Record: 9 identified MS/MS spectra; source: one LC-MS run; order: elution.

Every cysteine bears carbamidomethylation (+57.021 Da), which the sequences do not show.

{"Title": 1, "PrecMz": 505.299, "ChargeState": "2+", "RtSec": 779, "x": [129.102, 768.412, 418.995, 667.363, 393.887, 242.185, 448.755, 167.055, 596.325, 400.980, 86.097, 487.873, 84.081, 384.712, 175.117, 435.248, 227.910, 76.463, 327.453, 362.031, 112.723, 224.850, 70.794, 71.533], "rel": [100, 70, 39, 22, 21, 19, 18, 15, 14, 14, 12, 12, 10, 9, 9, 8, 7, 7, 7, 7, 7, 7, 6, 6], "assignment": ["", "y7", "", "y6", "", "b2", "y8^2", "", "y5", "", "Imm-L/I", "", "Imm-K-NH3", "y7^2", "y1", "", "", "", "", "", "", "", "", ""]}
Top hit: IKTAGLNHR
Probability correct: 99%
Chemical formula: C43H76N16O12

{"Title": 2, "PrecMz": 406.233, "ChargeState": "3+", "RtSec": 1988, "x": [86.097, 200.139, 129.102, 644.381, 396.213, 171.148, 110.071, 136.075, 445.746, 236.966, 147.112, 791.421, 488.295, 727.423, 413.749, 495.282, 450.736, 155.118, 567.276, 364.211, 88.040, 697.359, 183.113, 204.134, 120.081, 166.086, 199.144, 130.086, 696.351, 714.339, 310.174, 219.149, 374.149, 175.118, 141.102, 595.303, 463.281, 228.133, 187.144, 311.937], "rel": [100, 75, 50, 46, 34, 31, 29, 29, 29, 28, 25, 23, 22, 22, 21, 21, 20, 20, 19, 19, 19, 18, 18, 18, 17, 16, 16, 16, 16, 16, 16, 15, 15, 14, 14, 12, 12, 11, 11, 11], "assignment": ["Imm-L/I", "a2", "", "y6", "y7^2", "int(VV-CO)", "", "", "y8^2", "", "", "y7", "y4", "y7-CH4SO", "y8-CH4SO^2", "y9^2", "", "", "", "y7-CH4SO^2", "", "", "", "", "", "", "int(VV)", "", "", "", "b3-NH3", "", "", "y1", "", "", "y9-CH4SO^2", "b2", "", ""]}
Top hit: NIVVM(+15.99)GVANKR
Probability correct: 99%
Chemical formula: C51H93N17O15S

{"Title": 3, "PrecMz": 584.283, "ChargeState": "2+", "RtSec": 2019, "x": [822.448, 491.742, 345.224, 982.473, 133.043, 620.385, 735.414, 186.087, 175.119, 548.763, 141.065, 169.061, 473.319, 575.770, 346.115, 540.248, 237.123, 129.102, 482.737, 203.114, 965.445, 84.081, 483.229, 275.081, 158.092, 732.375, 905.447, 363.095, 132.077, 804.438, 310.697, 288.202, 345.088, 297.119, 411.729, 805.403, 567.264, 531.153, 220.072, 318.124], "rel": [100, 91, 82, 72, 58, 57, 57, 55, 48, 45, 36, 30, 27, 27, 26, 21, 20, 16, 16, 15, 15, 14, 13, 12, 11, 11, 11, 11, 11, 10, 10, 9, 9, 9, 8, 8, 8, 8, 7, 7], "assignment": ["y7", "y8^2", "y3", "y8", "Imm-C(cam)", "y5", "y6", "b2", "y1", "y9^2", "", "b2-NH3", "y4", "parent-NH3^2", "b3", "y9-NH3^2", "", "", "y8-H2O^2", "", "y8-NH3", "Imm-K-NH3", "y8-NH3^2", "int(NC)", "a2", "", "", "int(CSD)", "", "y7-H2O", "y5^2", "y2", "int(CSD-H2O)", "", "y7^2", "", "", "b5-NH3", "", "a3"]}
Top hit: ANCSDFKGLR
Probability correct: 99%
Chemical formula: C48H78N16O16S

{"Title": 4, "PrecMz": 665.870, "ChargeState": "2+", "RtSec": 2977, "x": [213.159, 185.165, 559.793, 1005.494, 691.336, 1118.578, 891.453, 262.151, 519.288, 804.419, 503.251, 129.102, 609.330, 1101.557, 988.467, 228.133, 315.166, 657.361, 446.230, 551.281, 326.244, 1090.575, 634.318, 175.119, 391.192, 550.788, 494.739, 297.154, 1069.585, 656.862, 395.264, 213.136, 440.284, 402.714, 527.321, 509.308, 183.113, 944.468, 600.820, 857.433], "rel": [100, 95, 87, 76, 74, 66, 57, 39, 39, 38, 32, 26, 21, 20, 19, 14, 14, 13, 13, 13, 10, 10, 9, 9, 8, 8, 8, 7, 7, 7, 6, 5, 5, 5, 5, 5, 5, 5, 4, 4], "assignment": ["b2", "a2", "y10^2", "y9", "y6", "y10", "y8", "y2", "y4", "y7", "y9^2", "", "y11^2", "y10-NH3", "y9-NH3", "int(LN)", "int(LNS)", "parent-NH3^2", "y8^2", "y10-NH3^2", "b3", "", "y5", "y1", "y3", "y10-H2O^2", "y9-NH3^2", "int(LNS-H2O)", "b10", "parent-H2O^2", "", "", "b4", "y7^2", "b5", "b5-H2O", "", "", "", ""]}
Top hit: LVLNSLGDKESR
Probability correct: 99%
Chemical formula: C56H99N17O20

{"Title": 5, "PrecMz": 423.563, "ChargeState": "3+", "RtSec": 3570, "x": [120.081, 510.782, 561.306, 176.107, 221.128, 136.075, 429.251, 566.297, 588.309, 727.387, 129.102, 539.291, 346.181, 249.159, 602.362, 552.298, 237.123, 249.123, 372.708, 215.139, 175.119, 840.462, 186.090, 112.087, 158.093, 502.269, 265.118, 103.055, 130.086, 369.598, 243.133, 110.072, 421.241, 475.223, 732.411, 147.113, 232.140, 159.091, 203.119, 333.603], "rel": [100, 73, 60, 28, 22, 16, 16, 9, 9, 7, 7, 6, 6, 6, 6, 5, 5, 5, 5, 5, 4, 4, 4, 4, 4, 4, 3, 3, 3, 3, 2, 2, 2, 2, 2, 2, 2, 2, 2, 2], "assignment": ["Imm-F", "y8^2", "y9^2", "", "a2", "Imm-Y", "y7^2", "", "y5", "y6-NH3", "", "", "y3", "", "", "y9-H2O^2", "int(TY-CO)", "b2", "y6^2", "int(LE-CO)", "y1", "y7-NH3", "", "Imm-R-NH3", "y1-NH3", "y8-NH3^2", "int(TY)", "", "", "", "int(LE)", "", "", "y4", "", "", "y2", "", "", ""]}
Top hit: FTYIRLENGR
Probability correct: 99%
Chemical formula: C57H89N17O16

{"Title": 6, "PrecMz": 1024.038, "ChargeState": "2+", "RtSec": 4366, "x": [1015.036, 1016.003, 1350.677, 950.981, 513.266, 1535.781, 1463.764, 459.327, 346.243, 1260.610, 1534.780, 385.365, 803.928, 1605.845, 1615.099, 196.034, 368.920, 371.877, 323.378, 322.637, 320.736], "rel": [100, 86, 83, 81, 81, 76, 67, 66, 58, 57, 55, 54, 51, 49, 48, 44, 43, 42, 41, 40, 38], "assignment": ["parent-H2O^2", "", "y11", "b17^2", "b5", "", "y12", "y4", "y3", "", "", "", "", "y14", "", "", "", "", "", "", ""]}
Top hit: EALQAAIEKNEFEDIKAK
Probability correct: 90%
Chemical formula: C90H147N23O31

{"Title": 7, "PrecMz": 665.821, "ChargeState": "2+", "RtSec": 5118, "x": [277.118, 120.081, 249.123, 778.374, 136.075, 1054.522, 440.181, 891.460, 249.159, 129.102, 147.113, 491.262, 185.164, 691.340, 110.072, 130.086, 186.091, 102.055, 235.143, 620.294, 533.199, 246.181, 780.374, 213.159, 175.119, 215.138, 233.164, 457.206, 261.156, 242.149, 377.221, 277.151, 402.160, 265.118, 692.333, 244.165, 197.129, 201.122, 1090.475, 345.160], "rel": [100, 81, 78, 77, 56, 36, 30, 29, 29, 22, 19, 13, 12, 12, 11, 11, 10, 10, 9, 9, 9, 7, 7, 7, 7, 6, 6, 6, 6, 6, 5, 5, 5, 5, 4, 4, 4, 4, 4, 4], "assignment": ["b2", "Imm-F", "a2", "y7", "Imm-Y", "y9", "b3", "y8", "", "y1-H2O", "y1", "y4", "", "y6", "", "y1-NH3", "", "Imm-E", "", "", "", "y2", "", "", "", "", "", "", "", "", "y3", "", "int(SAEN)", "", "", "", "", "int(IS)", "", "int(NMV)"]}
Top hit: FEYISAENMVK
Probability correct: 99%
Chemical formula: C60H91N13O19S

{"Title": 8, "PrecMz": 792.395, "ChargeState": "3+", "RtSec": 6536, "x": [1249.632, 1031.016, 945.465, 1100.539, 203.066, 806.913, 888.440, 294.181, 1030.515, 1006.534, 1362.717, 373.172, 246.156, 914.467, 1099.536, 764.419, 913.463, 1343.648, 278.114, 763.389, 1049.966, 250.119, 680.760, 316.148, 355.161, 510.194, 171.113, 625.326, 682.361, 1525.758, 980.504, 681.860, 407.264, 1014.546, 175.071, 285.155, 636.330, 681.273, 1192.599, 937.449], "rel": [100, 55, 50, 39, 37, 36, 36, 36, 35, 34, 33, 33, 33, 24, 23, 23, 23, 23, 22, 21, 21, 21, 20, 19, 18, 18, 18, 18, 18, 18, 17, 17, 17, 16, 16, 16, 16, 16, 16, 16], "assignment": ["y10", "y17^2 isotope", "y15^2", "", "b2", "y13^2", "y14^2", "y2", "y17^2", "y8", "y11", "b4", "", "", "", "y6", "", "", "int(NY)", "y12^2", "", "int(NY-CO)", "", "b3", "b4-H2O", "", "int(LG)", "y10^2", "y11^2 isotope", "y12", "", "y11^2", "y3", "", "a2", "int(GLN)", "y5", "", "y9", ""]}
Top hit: SDLGLNYSYIGWNQKNDLFK
Probability correct: 99%
Chemical formula: C109H159N27O33

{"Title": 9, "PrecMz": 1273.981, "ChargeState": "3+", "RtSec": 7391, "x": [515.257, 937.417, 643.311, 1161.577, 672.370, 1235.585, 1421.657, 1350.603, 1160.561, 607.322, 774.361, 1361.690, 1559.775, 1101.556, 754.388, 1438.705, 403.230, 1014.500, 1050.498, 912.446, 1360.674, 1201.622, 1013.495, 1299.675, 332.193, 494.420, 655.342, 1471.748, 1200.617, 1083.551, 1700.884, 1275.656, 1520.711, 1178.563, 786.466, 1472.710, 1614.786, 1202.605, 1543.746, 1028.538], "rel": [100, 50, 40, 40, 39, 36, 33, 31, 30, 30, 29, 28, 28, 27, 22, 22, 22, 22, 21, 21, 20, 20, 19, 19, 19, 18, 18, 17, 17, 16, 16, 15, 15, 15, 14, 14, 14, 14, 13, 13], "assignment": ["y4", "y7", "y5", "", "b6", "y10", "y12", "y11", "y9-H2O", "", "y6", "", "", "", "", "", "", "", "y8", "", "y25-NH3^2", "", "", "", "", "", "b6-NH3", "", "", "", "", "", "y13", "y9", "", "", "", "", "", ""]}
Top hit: INSPLFPNTVAGVIFEPLAFTAVADGQIYMQPNER
Probability correct: 90%
Chemical formula: C175H267N43O51S
Apparently also in the isolation window: VIAEMGGKDTVVVDEDADVELAAQSIFTSAFGFAGQK/3 at m/z 1272.63, with y3 332.193, y4 403.230, y6 607.322, y7 754.388, b11 1101.556, y15 1559.775

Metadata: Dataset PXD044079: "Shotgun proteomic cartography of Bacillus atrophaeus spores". Sample organism: Bacillus atrophaeus ATCC 9372. Conditions of this sample: strain: ATCC 9372; material: spores; extract: SDS-PAGE single band, trypsin digest. Cleaved with trypsin. MS/MS acquired on Q Exactive HF.